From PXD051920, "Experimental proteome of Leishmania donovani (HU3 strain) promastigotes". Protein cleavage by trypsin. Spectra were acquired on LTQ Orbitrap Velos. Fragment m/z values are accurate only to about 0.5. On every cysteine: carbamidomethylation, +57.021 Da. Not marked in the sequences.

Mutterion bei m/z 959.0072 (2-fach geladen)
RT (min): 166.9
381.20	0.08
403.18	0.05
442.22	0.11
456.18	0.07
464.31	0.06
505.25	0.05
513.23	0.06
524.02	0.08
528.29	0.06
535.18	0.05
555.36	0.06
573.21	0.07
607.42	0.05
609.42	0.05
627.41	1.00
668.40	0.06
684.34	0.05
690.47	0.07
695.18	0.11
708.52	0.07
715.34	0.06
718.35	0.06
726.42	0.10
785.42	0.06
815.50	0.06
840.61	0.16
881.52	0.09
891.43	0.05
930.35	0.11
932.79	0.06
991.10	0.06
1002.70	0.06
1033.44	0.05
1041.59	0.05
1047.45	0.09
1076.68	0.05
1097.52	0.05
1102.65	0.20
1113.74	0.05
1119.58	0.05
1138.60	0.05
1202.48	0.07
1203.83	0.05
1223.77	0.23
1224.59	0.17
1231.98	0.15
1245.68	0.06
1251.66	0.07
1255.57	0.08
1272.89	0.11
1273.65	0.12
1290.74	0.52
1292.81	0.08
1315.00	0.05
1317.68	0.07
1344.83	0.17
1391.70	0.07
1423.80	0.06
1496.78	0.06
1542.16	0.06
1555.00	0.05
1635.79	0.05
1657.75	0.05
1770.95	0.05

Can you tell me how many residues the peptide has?
A total of 18 residues.

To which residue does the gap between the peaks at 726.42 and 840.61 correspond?
With a residue mass of 114.04, asparagine (N) matches the gap of 114.19.

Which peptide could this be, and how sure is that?
#1 TAATDILEDFNVPQAALK (99%)

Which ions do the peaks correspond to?
627.41 = y6, 726.42 = y7, 840.61 = y8, 1102.65 = y10, 1344.83 = y12, 573.21 = b6, 815.50 = b8, 930.35 = b9, 1290.74 = b12, 1657.75 = b16, 1770.95 = b17, 609.42 = y6-H2O, 708.52 = y7-H2O, 1555.00 = y14-H2O, 442.22 = b5-H2O, 555.36 = b6-H2O, 668.40 = b7-H2O, 1272.89 = b12-H2O, 1273.65 = b12-NH3

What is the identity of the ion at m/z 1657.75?
m/z 1657.75 is due to b16, that is, the first 16 residues (TAATDILEDFNVPQAA), charge 1+.

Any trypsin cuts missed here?
Missed sites: 0.

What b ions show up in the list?
b6, b8, b9, b12, b16 and b17.

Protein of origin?
methionine--tRNA ligase (CGC20_22480, A0A504Y1G6), residues 135 to 152 (not unique: other genes encoding it, 4).